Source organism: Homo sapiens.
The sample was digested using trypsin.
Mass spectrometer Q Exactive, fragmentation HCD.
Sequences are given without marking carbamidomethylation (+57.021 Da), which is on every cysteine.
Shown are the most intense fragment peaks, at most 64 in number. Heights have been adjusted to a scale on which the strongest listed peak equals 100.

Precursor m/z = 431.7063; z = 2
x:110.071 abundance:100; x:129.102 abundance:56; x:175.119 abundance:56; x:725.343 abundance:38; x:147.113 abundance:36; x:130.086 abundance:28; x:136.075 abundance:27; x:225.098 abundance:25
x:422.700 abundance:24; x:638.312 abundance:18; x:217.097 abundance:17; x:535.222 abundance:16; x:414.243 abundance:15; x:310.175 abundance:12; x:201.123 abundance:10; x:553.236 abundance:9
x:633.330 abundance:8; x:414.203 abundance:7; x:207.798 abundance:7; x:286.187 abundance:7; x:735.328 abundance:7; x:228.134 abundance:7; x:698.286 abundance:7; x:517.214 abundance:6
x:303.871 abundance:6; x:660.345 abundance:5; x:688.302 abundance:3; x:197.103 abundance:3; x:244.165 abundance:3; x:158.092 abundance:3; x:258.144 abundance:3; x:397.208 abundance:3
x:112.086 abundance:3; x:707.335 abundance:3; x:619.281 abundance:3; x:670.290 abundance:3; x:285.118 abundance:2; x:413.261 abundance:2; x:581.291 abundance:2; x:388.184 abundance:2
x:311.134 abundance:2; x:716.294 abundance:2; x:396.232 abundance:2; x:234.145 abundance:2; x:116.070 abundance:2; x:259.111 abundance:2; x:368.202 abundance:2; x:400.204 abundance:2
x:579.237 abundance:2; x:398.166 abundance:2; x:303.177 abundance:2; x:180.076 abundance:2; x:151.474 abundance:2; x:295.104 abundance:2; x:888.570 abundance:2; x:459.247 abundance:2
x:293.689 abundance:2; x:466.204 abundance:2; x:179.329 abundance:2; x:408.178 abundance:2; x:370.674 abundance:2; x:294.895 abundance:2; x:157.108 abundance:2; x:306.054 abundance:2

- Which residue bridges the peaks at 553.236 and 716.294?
  The spacing comes out at 163.058. That corresponds to tyrosine (Y), residue mass 163.063.

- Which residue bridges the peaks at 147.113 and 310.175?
  The gap comes to 163.062. The residue that fits is tyrosine (Y), residue mass 163.063.

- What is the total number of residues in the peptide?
  Residue count: 8.

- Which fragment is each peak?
  147.113: y1 +K
310.175: y2 +Y
397.208: y3 +S
581.291: y5 +PS
638.312: y6 +G
725.343: y7 +S
225.098: b2 +HS
466.204: b5 +GPS
553.236: b6 +S
716.294: b7 +Y
129.102: y1-H2O
130.086: y1-NH3
707.335: y7-H2O
535.222: b6-H2O
698.286: b7-H2O
197.103: a2
688.302: a7
422.700: precursor-H2O²⁺
110.071: imm H
136.075: imm Y

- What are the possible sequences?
  HSGPSSYK 0.99

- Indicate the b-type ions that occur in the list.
  b2, b5, b6 and b7.

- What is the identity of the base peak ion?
  The ion imm H gives the peak at m/z 110.071; it corresponds to the immonium ion of histidine.

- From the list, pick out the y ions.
  y1, y2, y3, y5, y6 and y7.

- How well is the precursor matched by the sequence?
  That is an error of 0.0 ppm, since the calculated m/z is 431.7063.